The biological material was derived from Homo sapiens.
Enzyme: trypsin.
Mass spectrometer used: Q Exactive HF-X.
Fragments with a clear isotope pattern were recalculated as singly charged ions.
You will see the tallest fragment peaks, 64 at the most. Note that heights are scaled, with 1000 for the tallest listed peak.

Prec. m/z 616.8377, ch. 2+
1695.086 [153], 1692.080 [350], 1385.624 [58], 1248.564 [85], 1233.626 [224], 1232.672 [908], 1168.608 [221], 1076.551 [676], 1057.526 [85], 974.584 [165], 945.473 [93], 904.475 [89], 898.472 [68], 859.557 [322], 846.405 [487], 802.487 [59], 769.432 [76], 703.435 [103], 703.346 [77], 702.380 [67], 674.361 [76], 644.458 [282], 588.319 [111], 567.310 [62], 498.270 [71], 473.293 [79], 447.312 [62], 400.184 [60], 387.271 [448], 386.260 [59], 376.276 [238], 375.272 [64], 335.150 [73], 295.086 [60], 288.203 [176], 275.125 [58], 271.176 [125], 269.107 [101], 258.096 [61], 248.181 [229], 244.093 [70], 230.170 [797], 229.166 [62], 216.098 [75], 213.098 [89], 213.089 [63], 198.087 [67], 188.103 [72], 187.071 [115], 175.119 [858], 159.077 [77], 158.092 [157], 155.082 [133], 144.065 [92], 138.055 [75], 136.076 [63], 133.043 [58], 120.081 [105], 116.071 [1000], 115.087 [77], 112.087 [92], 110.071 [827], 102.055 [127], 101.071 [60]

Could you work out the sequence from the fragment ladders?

Since the precursor at m/z 616.8377 has charge 2+, its neutral mass is 1231.661 Da.

Series: y; read from: C-terminus; start: water plus a proton (19.018):
y1 175.119: +156.101 = R
y2 288.203: +113.084 = L/I
y3 387.271: +99.068 = V
y5 859.557: +472.286 = a mass that would fit D + K(+229.16)
y6 974.584: +115.027 = D
Last y -> MH+ (whole peptide): 258.08 = tentatively E + E

b series, read from the N-terminus, starting from a proton (1.007):
b1 144.065: +143.058 = T with the terminal +42.01
b ion 846.405: +702.340 = a gap, left open
b ion 945.473: +99.068 = V
Interval from the last b ion to the full peptide (MH+ less H2O): 269.18 = a mass that would fit L/I + R

b 144.065 plus y 974.584 differs from the neutral mass plus two protons by 115.03 = D

From these steps alone: [Acetyl]-TDD<gap 472.286>VLR. Any L could be I.

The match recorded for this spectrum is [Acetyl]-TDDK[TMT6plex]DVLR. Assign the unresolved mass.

- K[TMT6plex]D: calculated 472.285, observed 472.286
The whole peptide comes to 1231.661 Da, against 1231.661 measured.

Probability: 0.99
Peak assignments: 116.071 [a1], 1232.672 [precursor], 175.119 [y1], 230.170 [tag ion], 846.405 [b5], 387.271 [y3], 859.557 [y5], 288.203 [y2], 974.584 [y6], 158.092 [y1-NH3], 271.176 [y2-NH3], 588.319 [int. DDK[TMT6plex]], 945.473 [b6], 112.087 [imm. R-NH3], 144.065 [b1], 703.346 [int. DDK[TMT6plex]D]